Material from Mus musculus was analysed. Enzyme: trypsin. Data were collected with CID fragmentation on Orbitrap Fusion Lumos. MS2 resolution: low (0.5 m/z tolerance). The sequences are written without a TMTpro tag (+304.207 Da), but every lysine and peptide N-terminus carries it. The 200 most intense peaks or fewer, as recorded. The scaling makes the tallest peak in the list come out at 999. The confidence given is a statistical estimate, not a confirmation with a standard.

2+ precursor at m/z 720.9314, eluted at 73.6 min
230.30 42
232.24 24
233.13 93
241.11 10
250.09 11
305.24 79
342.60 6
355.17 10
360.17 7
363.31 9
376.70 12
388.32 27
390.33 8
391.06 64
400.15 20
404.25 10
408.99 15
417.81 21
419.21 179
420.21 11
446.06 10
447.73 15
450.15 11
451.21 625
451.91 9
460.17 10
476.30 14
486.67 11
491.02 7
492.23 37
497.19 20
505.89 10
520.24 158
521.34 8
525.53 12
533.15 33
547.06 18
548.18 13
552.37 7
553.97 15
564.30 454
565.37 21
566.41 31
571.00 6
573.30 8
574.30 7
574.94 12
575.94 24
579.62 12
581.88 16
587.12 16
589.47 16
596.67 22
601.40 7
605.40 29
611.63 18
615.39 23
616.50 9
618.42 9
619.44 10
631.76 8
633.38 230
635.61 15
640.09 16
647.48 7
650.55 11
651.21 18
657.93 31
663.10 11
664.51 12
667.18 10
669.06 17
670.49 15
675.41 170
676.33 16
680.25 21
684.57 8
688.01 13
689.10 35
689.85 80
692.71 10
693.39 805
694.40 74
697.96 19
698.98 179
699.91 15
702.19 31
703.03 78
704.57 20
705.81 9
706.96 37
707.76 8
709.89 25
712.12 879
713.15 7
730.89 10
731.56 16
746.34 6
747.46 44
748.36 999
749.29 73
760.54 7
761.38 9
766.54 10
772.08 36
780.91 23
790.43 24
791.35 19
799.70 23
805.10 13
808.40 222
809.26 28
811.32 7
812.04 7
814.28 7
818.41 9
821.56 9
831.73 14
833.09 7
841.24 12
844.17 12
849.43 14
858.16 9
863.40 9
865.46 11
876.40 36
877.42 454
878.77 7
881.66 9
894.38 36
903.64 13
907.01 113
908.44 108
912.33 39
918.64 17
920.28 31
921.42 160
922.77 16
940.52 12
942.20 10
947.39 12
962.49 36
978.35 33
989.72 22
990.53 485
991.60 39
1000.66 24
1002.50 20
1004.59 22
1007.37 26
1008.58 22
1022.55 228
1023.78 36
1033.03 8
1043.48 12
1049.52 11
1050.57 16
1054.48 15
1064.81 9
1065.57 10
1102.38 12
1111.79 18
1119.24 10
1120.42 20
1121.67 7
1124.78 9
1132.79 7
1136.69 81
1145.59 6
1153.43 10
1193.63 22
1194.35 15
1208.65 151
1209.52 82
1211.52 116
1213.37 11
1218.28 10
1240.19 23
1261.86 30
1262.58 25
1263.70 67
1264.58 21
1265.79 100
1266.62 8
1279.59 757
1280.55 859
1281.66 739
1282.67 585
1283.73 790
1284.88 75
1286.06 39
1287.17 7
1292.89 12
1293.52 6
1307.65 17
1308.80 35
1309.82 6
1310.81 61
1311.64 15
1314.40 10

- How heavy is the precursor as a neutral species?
  1439.848 Da. Working: subtract the proton mass 1.00728 from the m/z, then multiply by 2.

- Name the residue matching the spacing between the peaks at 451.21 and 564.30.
  Subtraction gives 113.09, which matches the residue mass of leucine or isoleucine (L/I) (113.08).

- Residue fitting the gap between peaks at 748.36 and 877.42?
  gap=129.06; residue=glutamate (E); residue mass=129.04

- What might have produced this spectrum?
  - NTLDELK	very strong, 99%

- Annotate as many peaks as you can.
  419.21: b1 | 420.21: b1 13C | 451.21: y1 | 492.23: a2 | 520.24: b2 | 521.34: b2 13C | 564.30: y2 | 565.37: y2 13C | 605.40: a3 | 615.39: b3-H2O | 616.50: b3-H2O 13C | 633.38: b3 | 675.41: y3-H2O | 676.33: y3-H2O 13C | 693.39: y3 | 694.40: y3 13C | 712.12: precursor-H2O²⁺ | 748.36: b4 | 749.29: b4 13C | 790.43: y4-H2O | 808.40: y4 | 809.26: y4 13C | 877.42: b5 | 921.42: y5 | 962.49: a6 | 990.53: b6 | 991.60: b6 13C | 1004.59: y6-H2O | 1022.55: y6

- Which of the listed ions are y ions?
  y1, y2, y3, y4, y5 and y6.

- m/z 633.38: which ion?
  Identity of m/z 633.38: b3 - the first 3 residues (NTL), charge 1+.

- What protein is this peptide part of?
  Asnsd1 upstream reading frame (Asdurf, A0A494BB10), residues 74 to 80.